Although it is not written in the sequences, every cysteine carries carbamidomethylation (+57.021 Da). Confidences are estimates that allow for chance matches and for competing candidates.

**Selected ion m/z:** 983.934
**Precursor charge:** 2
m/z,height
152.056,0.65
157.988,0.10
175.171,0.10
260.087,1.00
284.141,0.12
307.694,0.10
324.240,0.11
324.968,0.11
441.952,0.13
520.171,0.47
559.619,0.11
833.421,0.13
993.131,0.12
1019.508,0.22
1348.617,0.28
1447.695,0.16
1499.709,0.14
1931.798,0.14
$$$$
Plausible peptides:
* SGDMEVDDVWDDTELIK	90%
Mods: none | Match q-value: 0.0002 | Precursor neutral mass: 1965.853 Da | Residues whose order the peaks leave open: S1-D3, M4-E5, D7-V9, D11-K17
Assignments: b3+ = 260.087, b5+ = 520.171, y7+ = 833.421, y8+ = 1019.508, y11+ = 1348.617, y12+ = 1447.695

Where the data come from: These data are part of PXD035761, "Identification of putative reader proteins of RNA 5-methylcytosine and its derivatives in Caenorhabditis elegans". The sample analysed here came from Caenorhabditis elegans. Whole-worm lysate pulldown with biotinylated modified RNA baits; TCEP reduction, iodoacetamide alkylation, Lys-C/trypsin digestion, C18 desalting; nano RP-LC (50 cm EASY-Spray C18, 4 h gradient) on Q Exactive, DDA top-15 HCD; MaxQuant, iBAQ. Conditions of this sample: material: whole worm lysate, RNA bait pulldown; time: gravid adult; medium: NGM plates with E. coli HB101. Protein cleavage by trypsin. The mass spectrometer was Q Exactive. Fragment m/z values are singly charged equivalents where a charge could be assigned, and as recorded otherwise.